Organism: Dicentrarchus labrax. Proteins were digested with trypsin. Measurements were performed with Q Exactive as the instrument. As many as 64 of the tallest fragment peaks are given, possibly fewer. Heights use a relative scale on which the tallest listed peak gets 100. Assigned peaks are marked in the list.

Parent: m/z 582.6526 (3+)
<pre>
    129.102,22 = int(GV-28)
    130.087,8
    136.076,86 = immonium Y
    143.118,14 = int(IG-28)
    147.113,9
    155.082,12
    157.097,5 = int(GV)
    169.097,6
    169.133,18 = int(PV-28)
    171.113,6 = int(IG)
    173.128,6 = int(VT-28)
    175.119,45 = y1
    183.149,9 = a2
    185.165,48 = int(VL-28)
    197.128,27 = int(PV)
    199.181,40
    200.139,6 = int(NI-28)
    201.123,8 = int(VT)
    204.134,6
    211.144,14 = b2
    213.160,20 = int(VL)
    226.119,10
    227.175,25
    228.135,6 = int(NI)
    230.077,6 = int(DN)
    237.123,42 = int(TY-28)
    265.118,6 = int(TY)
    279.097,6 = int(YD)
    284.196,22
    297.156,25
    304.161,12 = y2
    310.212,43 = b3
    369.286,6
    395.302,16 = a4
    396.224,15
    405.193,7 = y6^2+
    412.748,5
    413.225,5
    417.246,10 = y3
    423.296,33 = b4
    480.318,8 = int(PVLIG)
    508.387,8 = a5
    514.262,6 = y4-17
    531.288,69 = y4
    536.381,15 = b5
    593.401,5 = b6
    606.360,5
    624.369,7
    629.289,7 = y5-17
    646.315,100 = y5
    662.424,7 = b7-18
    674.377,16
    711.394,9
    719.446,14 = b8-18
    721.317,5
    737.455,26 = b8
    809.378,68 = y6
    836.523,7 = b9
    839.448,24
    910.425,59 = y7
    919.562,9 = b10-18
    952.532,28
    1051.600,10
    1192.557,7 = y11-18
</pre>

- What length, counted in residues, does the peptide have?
  Peptide length = 16 residues.

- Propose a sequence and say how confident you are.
  IPVLIGSGVTYDNIER
Assignment confidence: very strong, 99%
Probably co-isolated: LLGIPAQVLQQGLTHR (3+), giving 227.175 = b2, 284.196 = b3, 413.225 = y3, 711.394 = y6, 839.448 = y7, 952.532 = y8, 1051.600 = y9